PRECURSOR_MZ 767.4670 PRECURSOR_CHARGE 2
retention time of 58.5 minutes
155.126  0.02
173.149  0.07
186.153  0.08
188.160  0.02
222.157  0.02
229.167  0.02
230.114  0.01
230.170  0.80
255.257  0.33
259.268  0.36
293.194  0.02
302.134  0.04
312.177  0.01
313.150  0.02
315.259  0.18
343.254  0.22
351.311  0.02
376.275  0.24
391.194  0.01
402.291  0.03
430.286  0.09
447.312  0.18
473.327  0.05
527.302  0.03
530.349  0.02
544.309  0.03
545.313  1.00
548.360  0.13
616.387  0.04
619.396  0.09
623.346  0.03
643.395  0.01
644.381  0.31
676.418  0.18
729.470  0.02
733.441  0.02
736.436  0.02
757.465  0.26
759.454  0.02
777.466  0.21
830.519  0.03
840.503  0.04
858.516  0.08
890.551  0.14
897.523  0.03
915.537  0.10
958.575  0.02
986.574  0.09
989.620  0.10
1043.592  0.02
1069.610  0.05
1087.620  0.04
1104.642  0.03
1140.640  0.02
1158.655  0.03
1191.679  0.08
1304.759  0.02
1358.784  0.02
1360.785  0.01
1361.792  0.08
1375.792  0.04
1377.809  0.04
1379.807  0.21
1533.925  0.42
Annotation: [(545.31, "b3"), (230.17, "tag ion"), (1533.93, "precursor"), (644.38, "b4"), (757.47, "b5"), (376.28, "y1"), (343.25, "b1"), (777.47, "y6"), (676.42, "y5"), (315.26, "a1"), (447.31, "y2"), (890.55, "y7"), (548.36, "y3"), (915.54, "b7"), (989.62, "y8"), (430.29, "b2"), (986.57, "b8"), (619.40, "y4"), (858.52, "b6"), (1191.68, "y10"), (1069.61, "b9-H2O"), (840.50, "b6-H2O"), (616.39, "a4"), (302.13, "internal SDV"), (1087.62, "b9"), (402.29, "a2"), (544.31, "y9-NH3²⁺"), (897.52, "b7-H2O"), (1104.64, "y9"), (527.30, "b3-H2O"), (830.52, "a6"), (1158.66, "b10"), (729.47, "a5"), (958.58, "a8"), (759.45, "y6-H2O"), (1140.64, "b10-H2O"), (530.35, "y3-H2O"), (230.11, "internal TGA")]
First choice: [+229.1629]-LSDVLTGATAK[+229.1629], probability 0.99
Modified residues: a TMT 6/10/11-plex tag on the N-terminus and a TMT 6/10/11-plex tag on K11
Calculated monoisotopic mass: 1532.9180 Da
Precursor mass error: +1.0 ppm
Matched intensity: 77%
Backbone bonds with an ion: 10 of 10
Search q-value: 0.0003
Taxon: Pisum sativum
Residues the ladder does not order: none

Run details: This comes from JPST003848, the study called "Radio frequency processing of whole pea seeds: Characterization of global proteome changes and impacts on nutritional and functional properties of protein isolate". Species sampled: Lathyrus oleraceus subsp. oleraceus. The sample: material: seed protein isolate. Cleavage enzyme: trypsin. Spectrometer: Q Exactive.